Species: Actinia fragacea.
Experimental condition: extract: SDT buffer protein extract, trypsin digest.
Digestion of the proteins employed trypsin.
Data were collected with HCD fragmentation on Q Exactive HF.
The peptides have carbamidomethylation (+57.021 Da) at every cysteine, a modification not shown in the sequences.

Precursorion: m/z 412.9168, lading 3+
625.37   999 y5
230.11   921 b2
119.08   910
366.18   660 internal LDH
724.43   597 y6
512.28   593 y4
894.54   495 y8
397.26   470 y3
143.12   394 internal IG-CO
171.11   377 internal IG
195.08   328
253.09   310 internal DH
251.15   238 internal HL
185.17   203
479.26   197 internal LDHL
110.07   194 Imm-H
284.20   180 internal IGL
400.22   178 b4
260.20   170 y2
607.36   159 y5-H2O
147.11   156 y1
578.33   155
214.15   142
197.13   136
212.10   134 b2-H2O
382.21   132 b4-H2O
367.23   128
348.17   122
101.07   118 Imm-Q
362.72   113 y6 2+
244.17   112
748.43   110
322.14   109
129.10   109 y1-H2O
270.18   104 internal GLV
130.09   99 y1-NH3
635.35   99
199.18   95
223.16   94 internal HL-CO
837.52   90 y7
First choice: TQIGLVLDHLK
ID confidence: very high
PTMs: none | Calculated monoisotopic mass: 1235.7238 Da | Matched intensity: 76% | Source protein: Prefoldin subunit 2-like (LOC116291825, A0A6P8HEP8) | Residues: 90-100